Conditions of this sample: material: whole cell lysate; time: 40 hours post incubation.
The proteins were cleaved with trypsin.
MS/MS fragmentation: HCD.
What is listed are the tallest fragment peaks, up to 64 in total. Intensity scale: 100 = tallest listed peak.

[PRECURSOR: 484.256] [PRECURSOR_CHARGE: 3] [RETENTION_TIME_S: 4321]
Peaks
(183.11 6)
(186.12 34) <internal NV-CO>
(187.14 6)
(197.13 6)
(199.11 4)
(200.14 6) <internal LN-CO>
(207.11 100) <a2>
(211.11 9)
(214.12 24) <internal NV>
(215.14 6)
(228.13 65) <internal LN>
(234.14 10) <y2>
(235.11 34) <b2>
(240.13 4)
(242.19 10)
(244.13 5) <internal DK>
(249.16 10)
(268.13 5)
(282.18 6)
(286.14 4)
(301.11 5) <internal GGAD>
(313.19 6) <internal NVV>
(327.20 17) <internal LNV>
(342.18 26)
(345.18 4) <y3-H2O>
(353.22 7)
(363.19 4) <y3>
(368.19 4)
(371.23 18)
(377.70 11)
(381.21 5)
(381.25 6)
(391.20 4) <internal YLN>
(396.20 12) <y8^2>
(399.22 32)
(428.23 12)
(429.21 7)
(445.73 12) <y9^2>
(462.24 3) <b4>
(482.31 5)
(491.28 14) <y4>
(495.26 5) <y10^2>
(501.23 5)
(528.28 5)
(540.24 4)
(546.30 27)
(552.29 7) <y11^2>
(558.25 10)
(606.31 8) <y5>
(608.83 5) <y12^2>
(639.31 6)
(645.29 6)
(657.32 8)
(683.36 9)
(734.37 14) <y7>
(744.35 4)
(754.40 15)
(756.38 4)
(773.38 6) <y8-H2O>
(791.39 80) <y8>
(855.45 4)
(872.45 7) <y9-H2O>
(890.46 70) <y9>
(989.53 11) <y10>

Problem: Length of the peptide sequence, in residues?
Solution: The peptide has 14 residues.

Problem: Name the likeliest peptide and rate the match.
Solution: AYLNVVGGADKESK (0.99)